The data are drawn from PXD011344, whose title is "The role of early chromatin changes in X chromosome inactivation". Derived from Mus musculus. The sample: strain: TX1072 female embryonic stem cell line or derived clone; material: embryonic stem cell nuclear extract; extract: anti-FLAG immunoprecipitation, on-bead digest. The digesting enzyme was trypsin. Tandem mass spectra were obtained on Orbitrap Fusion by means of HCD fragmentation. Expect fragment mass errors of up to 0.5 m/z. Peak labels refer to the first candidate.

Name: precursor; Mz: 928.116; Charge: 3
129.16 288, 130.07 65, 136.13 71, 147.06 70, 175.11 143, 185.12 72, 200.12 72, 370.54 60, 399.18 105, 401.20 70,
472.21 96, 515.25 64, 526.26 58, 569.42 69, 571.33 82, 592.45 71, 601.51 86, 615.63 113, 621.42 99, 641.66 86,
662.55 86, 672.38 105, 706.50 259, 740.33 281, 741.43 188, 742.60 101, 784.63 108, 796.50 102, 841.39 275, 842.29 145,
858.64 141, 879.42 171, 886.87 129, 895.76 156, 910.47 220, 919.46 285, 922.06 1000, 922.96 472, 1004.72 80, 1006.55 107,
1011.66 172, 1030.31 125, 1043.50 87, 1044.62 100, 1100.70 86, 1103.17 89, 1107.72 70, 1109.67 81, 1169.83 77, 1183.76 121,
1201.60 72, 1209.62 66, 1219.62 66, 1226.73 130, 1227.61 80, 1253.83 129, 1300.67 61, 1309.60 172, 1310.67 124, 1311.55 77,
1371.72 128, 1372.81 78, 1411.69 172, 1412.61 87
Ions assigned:
  175.11 y1 +R
  399.18 y3 +HS
  200.12 y3++
  740.33 y6 +PED
  370.54 y6++
  841.39 y7 +T
  1411.69 y13
  706.50 y13++
  1006.55 y21++
  1226.73 y25++
  672.38 b6
  1043.50 b11
  1201.60 b13 +AS
  601.51 b13++
  1300.67 b14 +V
  1371.72 b15 +A
  886.87 b19++
  922.06 b20++ +A
  1209.62 y11-H2O
  185.12 b2-H2O
  1183.76 b25-H2O++
  842.29 y7 13C
  1372.81 b15 13C
  1412.61 y13 13C
Candidates, best first:
1. DSKPMLVGSGAASVAPSSEAVTPEDHSR 99%
PTMs: none
Calculated monoisotopic mass: 2781.3239 Da
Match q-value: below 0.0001
From protein: E3 ubiquitin-protein ligase TTC3 (Ttc3, O88196)
Species: Mus musculus
Residues the ladder does not order: D1-K3, P4-L6, G8-A11, A12-S13, P16-E19, P23-D25, H26-S27